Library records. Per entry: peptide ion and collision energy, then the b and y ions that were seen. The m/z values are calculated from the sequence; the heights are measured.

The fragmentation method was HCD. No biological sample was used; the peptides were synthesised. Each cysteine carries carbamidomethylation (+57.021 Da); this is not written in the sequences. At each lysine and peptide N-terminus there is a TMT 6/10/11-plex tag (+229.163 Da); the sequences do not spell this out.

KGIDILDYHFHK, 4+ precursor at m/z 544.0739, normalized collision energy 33
(257.171, 160) "y2^2+"
(294.218, 10) "b1^2+"
(330.705, 150) "y3^2+"
(376.276, 200) "y1"
(379.270, 20) "b3^2+"
(399.235, 70) "y4^2+"
(436.784, 170) "b4^2+"
(480.766, 420) "y5^2+"
(493.326, 50) "b5^2+"
(505.297, 120) "b9^3+"
(513.335, 350) "y2"
(549.868, 40) "b6^2+"
(554.320, 40) "b10^3+"
(600.007, 20) "b11^3+"
(607.381, 999) "b7^2+"
(651.364, 40) "y8^2+"
(660.403, 170) "y3"
(688.913, 290) "b8^2+"
(757.443, 90) "b9^2+"
(830.977, 30) "b10^2+"

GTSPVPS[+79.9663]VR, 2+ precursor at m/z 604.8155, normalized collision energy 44
(175.119, 999) "y1"
(274.187, 250) "y2"
(287.192, 200) "b1"
(388.239, 250) "b2"
(475.271, 989) "b3"
(572.324, 90) "b4"
(671.393, 759) "b5"

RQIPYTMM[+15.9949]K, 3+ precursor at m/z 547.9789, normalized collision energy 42
(193.639, 214) "b1^2+"
(257.669, 657) "b2^2+"
(314.211, 400) "b3^2+"
(362.737, 785) "b4^2+"
(376.276, 999) "y1"
(386.271, 414) "b1"
(444.269, 599) "b5^2+"
(494.793, 457) "b6^2+"
(514.330, 257) "b2"
(523.311, 185) "y2"
(560.313, 114) "b7^2+"
(627.414, 271) "b3"
(654.352, 86) "y3"
(724.467, 43) "b4"
(755.399, 57) "y4"
(887.530, 128) "b5"
(918.463, 29) "y5"
(988.578, 128) "b6"
(1119.618, 43) "b7"
(1266.654, 57) "b8"

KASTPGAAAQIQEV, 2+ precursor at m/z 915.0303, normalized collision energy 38
(118.086, 100) "y1"
(247.129, 20) "y2"
(375.187, 40) "y3"
(536.332, 639) "b7^2+"
(571.850, 999) "b8^2+"
(587.428, 170) "b1"
(607.369, 819) "b9^2+"
(658.465, 90) "b2"
(671.398, 689) "b10^2+"
(727.940, 60) "b11^2+"
(745.497, 100) "b3"
(791.969, 20) "b12^2+"
(846.545, 210) "b4"
(1000.619, 40) "b6"
(1071.656, 100) "b7"
(1142.693, 110) "b8"
(1213.730, 130) "b9"
(1341.789, 80) "b10"

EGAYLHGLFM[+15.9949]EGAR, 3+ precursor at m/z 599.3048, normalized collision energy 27
(175.119, 72) "y1"
(303.178, 116) "y3"
(359.213, 29) "b1"
(363.666, 29) "y6^2+"
(432.220, 58) "y4"
(448.718, 14) "y8^2+"
(450.742, 782) "b6^2+"
(479.253, 941) "b7^2+"
(487.271, 145) "b3"
(517.248, 637) "y9^2+"
(535.795, 420) "b8^2+"
(573.790, 29) "y10^2+"
(579.255, 87) "y5"
(609.329, 159) "b9^2+"
(650.335, 579) "b4"
(682.847, 72) "b10^2+"
(726.324, 246) "y6"
(747.368, 72) "b11^2+"
(763.419, 999) "b5"
(775.879, 43) "b12^2+"
(811.398, 29) "b13^2+"
(839.408, 116) "y7"
(896.429, 579) "y8"
(900.478, 29) "b6"
(1033.488, 72) "y9"

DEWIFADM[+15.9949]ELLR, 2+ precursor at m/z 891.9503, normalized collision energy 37
(175.119, 702) "y1"
(288.203, 81) "y2"
(345.197, 729) "b1"
(401.287, 297) "y3"
(474.240, 864) "b2"
(530.330, 108) "y4"
(660.319, 891) "b3"
(677.365, 135) "y5"
(773.403, 999) "b4"
(863.429, 54) "y7"
(920.472, 459) "b5"
(991.509, 243) "b6"
(1010.498, 54) "y8"
(1106.536, 729) "b7"
(1123.582, 27) "y9"
(1309.661, 27) "y10"
(1382.614, 54) "b9"
(1438.703, 27) "y11"

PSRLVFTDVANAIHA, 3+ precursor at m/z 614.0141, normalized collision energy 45
(227.114, 280) "y2"
(285.682, 30) "b3^2+"
(342.224, 10) "b4^2+"
(391.758, 10) "b5^2+"
(411.235, 40) "y4"
(465.292, 30) "b6^2+"
(515.816, 30) "b7^2+"
(570.356, 20) "b3"
(573.329, 999) "b8^2+"
(622.864, 210) "b9^2+"
(658.382, 180) "b10^2+"
(715.404, 150) "b11^2+"
(782.509, 20) "b5"
(1030.625, 10) "b7"
(1145.652, 150) "b8"
(1244.720, 30) "b9"
(1429.800, 10) "b11"

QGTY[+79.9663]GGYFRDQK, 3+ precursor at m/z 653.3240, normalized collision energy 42
(120.081, 999) "imm(F)"
(358.229, 869) "b1"
(376.276, 699) "y1"
(388.235, 100) "y4^2+"
(415.250, 280) "b2"
(461.769, 130) "y5^2+"
(504.334, 999) "y2"
(516.298, 390) "b3"
(543.301, 90) "y6^2+"
(571.811, 40) "y7^2+"
(600.322, 90) "y8^2+"
(619.361, 589) "y3"
(670.305, 50) "b9^2+"
(727.819, 60) "b10^2+"
(772.361, 40) "y10^2+"
(800.872, 110) "y11^2+"
(816.349, 100) "b5"
(873.371, 320) "b6"
(1036.434, 110) "b7"

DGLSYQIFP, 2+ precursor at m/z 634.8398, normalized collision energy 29
(116.071, 450) "y1"
(263.139, 460) "y2"
(515.303, 80) "b3"
(602.335, 320) "b4"
(765.398, 140) "b5"
(893.457, 999) "b6"
(1006.541, 759) "b7"
(1153.609, 200) "b8"

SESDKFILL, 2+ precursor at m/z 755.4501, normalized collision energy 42
(245.186, 40) "y2"
(317.202, 240) "b1"
(446.245, 280) "b2"
(503.284, 490) "b5^2+"
(505.338, 90) "y4"
(533.277, 100) "b3"
(576.819, 999) "b6^2+"
(633.361, 410) "b7^2+"
(648.304, 919) "b4"
(689.903, 120) "b8^2+"
(862.596, 120) "y5"
(1005.562, 20) "b5"
(1064.655, 40) "y7"
(1152.630, 30) "b6"
(1193.698, 30) "y8"